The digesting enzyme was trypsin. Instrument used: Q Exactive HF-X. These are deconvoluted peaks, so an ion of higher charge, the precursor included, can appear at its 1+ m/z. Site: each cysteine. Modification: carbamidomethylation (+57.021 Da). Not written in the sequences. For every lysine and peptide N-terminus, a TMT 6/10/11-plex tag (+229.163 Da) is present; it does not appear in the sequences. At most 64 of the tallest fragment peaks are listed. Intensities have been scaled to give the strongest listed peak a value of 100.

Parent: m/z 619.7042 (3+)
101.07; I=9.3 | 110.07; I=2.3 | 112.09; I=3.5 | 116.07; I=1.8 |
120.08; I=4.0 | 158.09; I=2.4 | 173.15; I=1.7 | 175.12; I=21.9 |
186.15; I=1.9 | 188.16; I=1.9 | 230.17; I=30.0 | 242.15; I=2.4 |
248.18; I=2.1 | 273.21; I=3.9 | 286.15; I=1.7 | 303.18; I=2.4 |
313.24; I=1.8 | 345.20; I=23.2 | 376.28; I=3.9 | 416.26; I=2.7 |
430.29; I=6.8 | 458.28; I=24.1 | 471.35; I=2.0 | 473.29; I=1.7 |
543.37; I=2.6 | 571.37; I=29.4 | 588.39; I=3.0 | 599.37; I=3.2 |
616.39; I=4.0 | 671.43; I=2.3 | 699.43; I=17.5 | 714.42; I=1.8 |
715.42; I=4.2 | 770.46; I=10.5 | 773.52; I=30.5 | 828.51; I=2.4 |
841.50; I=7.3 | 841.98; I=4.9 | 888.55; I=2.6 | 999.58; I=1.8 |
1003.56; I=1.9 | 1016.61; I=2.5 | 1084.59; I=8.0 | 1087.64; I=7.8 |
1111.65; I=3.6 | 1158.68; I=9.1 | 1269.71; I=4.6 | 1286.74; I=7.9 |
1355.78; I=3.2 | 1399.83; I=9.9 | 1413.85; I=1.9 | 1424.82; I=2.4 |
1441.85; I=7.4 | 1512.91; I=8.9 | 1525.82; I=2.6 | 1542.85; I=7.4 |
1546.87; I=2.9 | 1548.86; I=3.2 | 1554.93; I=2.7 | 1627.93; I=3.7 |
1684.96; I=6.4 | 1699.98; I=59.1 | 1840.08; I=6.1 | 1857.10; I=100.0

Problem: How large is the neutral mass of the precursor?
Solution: The value is 1856.091 Da, the product of (m/z − 1.00728) and 3.

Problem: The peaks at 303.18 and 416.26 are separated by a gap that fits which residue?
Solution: The peaks are 113.08 apart, matching leucine or isoleucine (L/I) with residue mass 113.08.

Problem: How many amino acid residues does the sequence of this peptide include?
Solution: The peptide has 12 residues.

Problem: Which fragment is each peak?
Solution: 101.07 = immonium Q; 112.09 = immonium R-NH3; 158.09 = y1-NH3; 175.12 = y1; 230.17 = whole tag; 242.15 = internal-LQ; 286.15 = y2-NH3; 303.18 = y2; 345.20 = b1; 416.26 = y3; 430.29 = a2; 458.28 = b2; 471.35 = internal-KL; 473.29 = internal-DK; 543.37 = a3; 571.37 = b3; 671.43 = a4; 699.43 = b4; 770.46 = b5; 773.52 = y4; 841.50 = b6; 888.55 = y5; 999.58 = y6-NH3; 1016.61 = y6; 1084.59 = b8; 1087.64 = y7; 1158.68 = y8; 1269.71 = y9-NH3; 1286.74 = y9; 1399.83 = y10; 1413.85 = a9; 1424.82 = b9-NH3; 1441.85 = b9; 1512.91 = y11; 1554.93 = b10; 1857.10 = prec

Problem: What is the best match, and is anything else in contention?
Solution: DLLQAAQDKLQR
ID confidence: confident, 99%
Could also be: none close

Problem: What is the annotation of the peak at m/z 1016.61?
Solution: At m/z 1016.61: y6, corresponding to the last 6 residues (QDKLQR), charge 1+.